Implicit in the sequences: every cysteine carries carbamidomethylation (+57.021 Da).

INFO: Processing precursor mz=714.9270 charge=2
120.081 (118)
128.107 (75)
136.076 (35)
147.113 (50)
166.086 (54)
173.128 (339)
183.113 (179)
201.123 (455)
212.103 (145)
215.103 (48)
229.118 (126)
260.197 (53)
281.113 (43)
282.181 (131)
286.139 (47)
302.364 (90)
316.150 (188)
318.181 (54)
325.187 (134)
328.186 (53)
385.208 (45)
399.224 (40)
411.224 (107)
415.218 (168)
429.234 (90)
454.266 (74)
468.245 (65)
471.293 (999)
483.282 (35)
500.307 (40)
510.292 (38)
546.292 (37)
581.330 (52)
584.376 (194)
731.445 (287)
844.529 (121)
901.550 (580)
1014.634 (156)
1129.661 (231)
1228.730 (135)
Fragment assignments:
| m/z | ion |
|---|---|
| 120.081 | immonium F |
| 147.113 | y1 |
| 173.128 | a2 |
| 183.113 | b2-18 |
| 201.123 | b2 |
| 212.103 | internal PN |
| 215.103 | internal VD |
| 229.118 | internal DL |
| 260.197 | y2 |
| 282.181 | b3-18 |
| 286.139 | internal DLG |
| 316.150 | internal TVD |
| 318.181 | internal GLF |
| 325.187 | internal LPN |
| 328.186 | internal VDL |
| 385.208 | internal VDLG |
| 399.224 | internal DLGL |
| 415.218 | b4 |
| 429.234 | internal TVDL |
| 454.266 | y4-17 |
| 471.293 | y4 |
| 510.292 | b5-18 |
| 584.376 | y5 |
| 731.445 | y6 |
| 844.529 | y7 |
| 901.550 | y8 |
| 1014.634 | y9 |
| 1129.661 | y10 |
| 1228.730 | y11 |
Rank 1: VTVDLGLFLPNLK
Estimated confidence: firm, 99%
Mods: none
Molecular formula: C68H113N15O18
Calculated monoisotopic mass: 1427.8388 Da
Mass error: +0.5 ppm
Cleavages seen: 10 of 12
Cleavage: one end was not made by the enzyme

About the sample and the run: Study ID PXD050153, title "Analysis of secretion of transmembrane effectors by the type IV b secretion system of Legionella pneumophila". Organism: Legionella pneumophila. The peptides result from digestion with trypsin. Mass spectrometer: Q Exactive. Fragmentation method: HCD.